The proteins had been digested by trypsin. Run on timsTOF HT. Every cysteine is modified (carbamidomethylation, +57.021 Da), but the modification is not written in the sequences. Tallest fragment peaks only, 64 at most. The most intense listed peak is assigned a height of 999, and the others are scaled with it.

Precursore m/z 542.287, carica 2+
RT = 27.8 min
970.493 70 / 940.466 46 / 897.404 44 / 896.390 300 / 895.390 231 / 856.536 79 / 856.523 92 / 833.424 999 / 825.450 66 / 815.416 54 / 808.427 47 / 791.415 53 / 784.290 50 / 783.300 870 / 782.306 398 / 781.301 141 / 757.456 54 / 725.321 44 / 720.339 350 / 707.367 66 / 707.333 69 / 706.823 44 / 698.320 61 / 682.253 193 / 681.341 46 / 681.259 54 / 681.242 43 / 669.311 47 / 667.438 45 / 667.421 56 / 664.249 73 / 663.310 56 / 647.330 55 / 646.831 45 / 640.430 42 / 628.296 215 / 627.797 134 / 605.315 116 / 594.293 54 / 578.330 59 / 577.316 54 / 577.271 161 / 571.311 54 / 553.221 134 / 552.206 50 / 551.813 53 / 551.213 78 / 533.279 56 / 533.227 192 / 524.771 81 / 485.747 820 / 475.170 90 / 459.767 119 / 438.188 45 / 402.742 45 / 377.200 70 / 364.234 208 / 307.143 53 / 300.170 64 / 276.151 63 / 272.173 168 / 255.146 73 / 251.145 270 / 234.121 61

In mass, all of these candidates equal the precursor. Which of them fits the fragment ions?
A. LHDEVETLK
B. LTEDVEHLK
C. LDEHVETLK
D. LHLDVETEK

Choice D (LHLDVETEK). Counting the matched b and y ions gives 5 for A, 2 for B, 3 for C and 12 for D.

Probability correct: 99%
Fragment assignments:
251.15 → b2
276.15 → y2
364.23 → b3
377.20 → y3
485.75 → y8 2+
533.28 → p-H2O 2+
578.33 → b5
605.32 → y5
707.37 → b6
720.34 → y6
808.43 → b7
815.42 → y7-H2O
833.42 → y7
970.49 → y8